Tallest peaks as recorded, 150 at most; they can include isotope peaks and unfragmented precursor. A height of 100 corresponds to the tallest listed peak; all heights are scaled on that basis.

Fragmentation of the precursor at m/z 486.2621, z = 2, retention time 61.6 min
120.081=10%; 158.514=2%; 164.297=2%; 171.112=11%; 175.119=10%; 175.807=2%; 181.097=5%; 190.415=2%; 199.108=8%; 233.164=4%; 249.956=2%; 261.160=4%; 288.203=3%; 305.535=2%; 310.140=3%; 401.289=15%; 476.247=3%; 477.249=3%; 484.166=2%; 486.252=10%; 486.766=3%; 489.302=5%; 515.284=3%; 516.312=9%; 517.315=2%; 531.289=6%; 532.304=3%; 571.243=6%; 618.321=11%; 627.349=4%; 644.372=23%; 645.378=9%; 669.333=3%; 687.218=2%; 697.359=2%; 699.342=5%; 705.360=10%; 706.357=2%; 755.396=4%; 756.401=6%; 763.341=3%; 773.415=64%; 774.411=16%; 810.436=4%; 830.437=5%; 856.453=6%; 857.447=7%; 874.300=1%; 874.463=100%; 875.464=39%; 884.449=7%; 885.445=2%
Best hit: PTEQDILR (very strong)
Modified residues: none
Chemical formula: C41H70N12O15
Error: +1.3 ppm
Bond coverage: 7 of 7
Protein: Guanine nucleotide-binding protein G(o) subunit alpha (Gnao1, P59215)
Position in protein: 170-177
Organism: Rattus norvegicus
Observed mass: 970.510 Da
Order not fixed by the main ion series: none
Peak annotations: y7+ at 874.46, y6+ at 773.42, y7+ isotope at 875.46, y5+ at 644.37, y3+ at 401.29, a2+ at 171.11, y1+ at 175.12, y5+ isotope at 645.38, y4+ at 516.31, b2+ at 199.11, y7-H2O+ at 856.45, b2-H2O+ at 181.10, y5-NH3+ at 627.35, y2+ at 288.20, b3-H2O+ at 310.14, y4+ isotope at 517.32

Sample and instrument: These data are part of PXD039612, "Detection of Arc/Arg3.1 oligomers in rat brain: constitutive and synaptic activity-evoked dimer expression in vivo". Source species: Rattus norvegicus. Proteins were cut into peptides with trypsin. Recorded with HCD fragmentation (instrument: Orbitrap Exploris 480).